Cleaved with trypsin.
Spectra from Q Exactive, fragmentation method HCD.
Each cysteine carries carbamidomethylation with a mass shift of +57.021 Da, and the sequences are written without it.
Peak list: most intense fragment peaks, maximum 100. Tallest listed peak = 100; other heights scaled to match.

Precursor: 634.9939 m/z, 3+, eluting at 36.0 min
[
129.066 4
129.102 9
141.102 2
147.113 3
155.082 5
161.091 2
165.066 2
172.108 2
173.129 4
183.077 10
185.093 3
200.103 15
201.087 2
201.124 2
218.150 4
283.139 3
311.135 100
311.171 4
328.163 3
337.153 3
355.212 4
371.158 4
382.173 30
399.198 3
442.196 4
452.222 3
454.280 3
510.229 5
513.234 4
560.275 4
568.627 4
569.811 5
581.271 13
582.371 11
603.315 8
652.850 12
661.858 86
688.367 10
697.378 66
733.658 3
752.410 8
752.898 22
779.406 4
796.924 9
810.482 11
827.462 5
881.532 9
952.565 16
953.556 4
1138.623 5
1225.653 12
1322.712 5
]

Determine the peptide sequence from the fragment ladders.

For precursor m/z 634.9939 and charge 3+: neutral mass 1901.960 Da.

From the C-terminus, the y series, with water plus one proton (19.018) as its origin:
y1 147.113: +128.095 = K
y2 218.150: +71.037 = A
y3 355.212: +137.062 = H
y4 454.280: +99.068 = V
y5 582.371: +128.091 = K
y7 810.482: +228.111 = perhaps D + L/I, or E + V, or M + P (order unknown)
y8 881.532: +71.050 = A
y9 952.565: +71.033 = A
y11 1138.623: +186.058 = perhaps A + D, or E + G (order unknown)
y12 1225.653: +87.030 = S
y13 1322.712: +97.059 = P
Intact peptide (MH+) less the final y ion: 580.26 = a gap of unknown composition

With a proton (1.007) as the starting point, the b ladder from the N-terminus reads:
b ion 183.077: +182.070 = a gap of unknown composition
b ion 311.135: +128.058 = Q
b ion 382.173: +71.038 = A
b ion 510.229: +128.056 = Q
b ion 581.271: +71.042 = A

The steps fix [182.070]QAQAPS[186.058]AA[228.111]KVHAK, where a mass stands for residues that they leave open.

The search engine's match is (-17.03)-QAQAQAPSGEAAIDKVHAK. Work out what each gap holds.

Gap 182.070 -> (-17.03)-QA (182.069)
Gap 186.058 -> GE (186.064)
Gap 228.111 -> ID (228.111)
Total: 1901.960 Da calculated, 1901.960 Da from the precursor.

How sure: almost certain
Labelled peaks: y_1+ = 147.113, y_2+ = 218.150, y_3+ = 355.212, y_4+ = 454.280, y_5+ = 582.371, y_7+ = 810.482, y_8+ = 881.532, y_9+ = 952.565, y_11+ = 1138.623, y_11++ = 569.811, y_12+ = 1225.653, y_13+ = 1322.712, y_13++ = 661.858, y_14++ = 697.378, y_16++ = 796.924, b_2+ = 183.077, b_3+ = 311.135, b_4+ = 382.173, b_5+ = 510.229, b_6+ = 581.271, y_1-H2O+ = 129.102, y_2-NH3+ = 201.124, y_13-H2O++ = 652.850, y_14-H2O++ = 688.367, y_15-H2O++ = 752.410, y_15-NH3++ = 752.898, b_2-H2O+ = 165.066, a_2+ = 155.082, a_3+ = 283.139, int AQ-CO = 172.108, int PS = 185.093, int AQ = 200.103, int EA = 201.087, int QAQ = 328.163, int PSGE = 371.158, int AQAQ = 399.198, int PSGEA = 442.196, int PSGEAA = 513.234